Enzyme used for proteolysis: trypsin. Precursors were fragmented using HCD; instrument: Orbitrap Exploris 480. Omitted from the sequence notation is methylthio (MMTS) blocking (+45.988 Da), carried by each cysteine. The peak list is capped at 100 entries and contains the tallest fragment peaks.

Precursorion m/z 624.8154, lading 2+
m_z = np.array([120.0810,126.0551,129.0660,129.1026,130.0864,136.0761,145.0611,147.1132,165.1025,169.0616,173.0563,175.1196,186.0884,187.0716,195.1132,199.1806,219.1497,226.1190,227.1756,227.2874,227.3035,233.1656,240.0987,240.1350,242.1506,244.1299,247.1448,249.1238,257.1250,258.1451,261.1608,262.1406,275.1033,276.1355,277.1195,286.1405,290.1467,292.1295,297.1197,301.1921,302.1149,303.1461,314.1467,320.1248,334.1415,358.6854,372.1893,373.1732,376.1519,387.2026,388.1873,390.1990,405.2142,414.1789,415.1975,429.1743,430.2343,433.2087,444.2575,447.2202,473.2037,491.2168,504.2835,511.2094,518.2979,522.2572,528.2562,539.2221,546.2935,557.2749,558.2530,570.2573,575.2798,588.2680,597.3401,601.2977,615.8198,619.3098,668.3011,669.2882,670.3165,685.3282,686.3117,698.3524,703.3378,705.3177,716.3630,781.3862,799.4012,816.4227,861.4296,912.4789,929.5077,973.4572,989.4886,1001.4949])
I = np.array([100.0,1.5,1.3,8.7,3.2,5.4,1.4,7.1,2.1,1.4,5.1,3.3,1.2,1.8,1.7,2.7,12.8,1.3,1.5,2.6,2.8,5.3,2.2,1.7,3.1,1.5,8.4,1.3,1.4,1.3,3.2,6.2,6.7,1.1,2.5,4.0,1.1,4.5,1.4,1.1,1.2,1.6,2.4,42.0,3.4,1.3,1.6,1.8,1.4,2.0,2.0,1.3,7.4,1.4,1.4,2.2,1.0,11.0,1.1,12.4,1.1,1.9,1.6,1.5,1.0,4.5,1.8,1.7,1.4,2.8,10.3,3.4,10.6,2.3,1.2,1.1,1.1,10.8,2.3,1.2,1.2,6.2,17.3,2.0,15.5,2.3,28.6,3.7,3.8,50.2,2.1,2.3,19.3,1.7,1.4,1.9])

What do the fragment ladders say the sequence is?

The neutral mass calculated from the precursor m/z 624.8154 and charge 2+ is 1247.616 Da.

y ions, from the C-terminus, starting at water plus a proton (19.018):
y1 147.1132: +128.0954 = K
y2 262.1406: +115.0274 = D
y3 390.1990: +128.0584 = Q
y4 447.2202: +57.0212 = G
y5 575.2798: +128.0596 = Q
y6 703.3378: +128.0580 = Q
y7 816.4227: +113.0849 = L/I
y8 929.5077: +113.0850 = L/I
MH+ - last y ion: 319.12 = residues left unassigned

b series from the N-terminal end, starting value H+ (1.007):
b2 173.0563: +172.0490 = possibly D + G (order not shown)
b3 320.1248: +147.0685 = F
b4 433.2087: +113.0839 = L/I
b5 546.2935: +113.0848 = L/I

Together the steps give [172.0490 Da]FLLQQGQDK, with each open stretch written as its mass. Mass does not tell L from I, so L stands for either.

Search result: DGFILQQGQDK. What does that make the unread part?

The gap of 172.0490 is DG, calculated 172.048.
Calculated mass 1247.615 Da; observed 1247.616 Da.

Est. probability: 99%
What each peak is:
| m/z | ion |
|---|---|
| 120.0810 | F immonium |
| 816.4227 | y7 |
| 320.1248 | b3 |
| 929.5077 | y8 |
| 686.3117 | y6-NH3 |
| 703.3378 | y6 |
| 447.2202 | y4 |
| 433.2087 | b4 |
| 575.2798 | y5 |
| 558.2530 | y5-NH3 |
| 129.1026 | y1-H2O |
| 405.2142 | a4 |
| 147.1132 | y1 |
| 685.3282 | y6-H2O |
| 262.1406 | y2 |
| 233.1656 | internal FI-CO |
| 173.0563 | b2 |
| 292.1295 | a3 |
| 799.4012 | y7-NH3 |
| 130.0864 | y1-NH3 |
| 261.1608 | internal FI |
| 242.1506 | internal LQ |
| 557.2749 | y5-H2O |
| 199.1806 | internal IL-CO |
| 314.1467 | internal QQG |
| 912.4789 | y8-NH3 |
| 429.1743 | internal QGQD |
| 373.1732 | y3-NH3 |
| 372.1893 | y3-H2O |
| 227.1756 | internal IL |
| 244.1299 | y2-H2O |
| 415.1975 | b4-H2O |
| 145.0611 | a2 |
| 546.2935 | b5 |
| 257.1250 | internal QQ |
| 390.1990 | y3 |
| 302.1149 | b3-H2O |
| 186.0884 | internal QG |
| 518.2979 | a5 |